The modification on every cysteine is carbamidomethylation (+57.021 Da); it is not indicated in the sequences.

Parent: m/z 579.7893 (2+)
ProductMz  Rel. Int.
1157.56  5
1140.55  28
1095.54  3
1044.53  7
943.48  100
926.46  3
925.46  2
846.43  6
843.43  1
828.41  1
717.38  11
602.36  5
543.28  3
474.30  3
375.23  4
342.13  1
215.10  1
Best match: NTPEDQVSIR
Confidence: firm, 99%
Modified residues: none
Elemental formula: C47H79N15O19
Explained intensity: 77%
Backbone bonds with an ion: 7 of 9
Source protein: Uncharacterized protein (Amuc_1717, B2UMH9)
Location: 176-185
Precursor neutral mass: 1157.564 Da
Peak annotations: y8 (943.48) | y6 (717.38) | y9 (1044.53) | y7 (846.43) | y5 (602.36) | y3 (375.23) | y4 (474.30) | y8-NH3 (926.46) | y7-H2O (828.41) | int(PED) (342.13)

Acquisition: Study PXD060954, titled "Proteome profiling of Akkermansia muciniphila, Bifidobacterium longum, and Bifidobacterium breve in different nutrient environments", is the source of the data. Biological source: Akkermansia muciniphila ATCC BAA-835. Protease: trypsin. Tandem mass spectra were obtained on timsTOF Pro.